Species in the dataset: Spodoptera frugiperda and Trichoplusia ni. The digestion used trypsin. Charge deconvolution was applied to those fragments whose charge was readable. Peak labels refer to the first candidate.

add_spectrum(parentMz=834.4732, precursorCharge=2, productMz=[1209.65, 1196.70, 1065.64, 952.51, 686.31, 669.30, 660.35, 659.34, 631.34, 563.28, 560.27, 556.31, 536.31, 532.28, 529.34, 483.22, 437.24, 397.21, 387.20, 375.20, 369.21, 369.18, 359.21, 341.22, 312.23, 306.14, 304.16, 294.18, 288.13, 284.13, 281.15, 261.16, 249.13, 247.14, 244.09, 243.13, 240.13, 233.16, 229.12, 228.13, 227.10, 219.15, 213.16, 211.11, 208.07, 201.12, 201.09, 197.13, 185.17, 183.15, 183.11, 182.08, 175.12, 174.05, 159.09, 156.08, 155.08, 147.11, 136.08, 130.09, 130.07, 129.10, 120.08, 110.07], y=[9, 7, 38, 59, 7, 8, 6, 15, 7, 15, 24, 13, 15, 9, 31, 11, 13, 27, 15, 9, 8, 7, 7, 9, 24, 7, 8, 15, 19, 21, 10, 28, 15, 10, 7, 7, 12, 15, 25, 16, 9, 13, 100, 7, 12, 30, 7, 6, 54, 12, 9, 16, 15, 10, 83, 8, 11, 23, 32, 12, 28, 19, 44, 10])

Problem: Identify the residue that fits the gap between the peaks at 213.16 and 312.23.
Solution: Observed 99.07, residue mass 99.07, matched to valine (V).

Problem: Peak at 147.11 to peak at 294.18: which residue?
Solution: The residue mass of phenylalanine (F) is 147.07, which matches the gap of 147.07.

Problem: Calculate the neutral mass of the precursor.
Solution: Evaluating 2 × (m/z − 1.00728) gives 1666.932 Da.

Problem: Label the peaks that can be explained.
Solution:
120.08 → imm. F
129.10 → y1-H2O
130.09 → y1-NH3
136.08 → imm. Y
147.11 → y1
185.17 → a2
213.16 → b2
284.13 → int PGE
288.13 → int FGT-H2O
294.18 → y2
304.16 → int VFG
306.14 → int FGT
312.23 → b3
397.21 → int PGEI
556.31 → y4
560.27 → int PGEIY
659.34 → int PGEIYV
952.51 → y8
1209.65 → y11

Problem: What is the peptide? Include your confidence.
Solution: VLVFGTVPGEIYVFK
Confidence in the match: 99%
Runners-up: none found

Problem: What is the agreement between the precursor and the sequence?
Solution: Computed m/z 834.4740, giving -0.9 ppm error.

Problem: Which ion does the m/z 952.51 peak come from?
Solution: The ion y8 accounts for m/z 952.51: the last 8 residues (PGEIYVFK), charge 1+.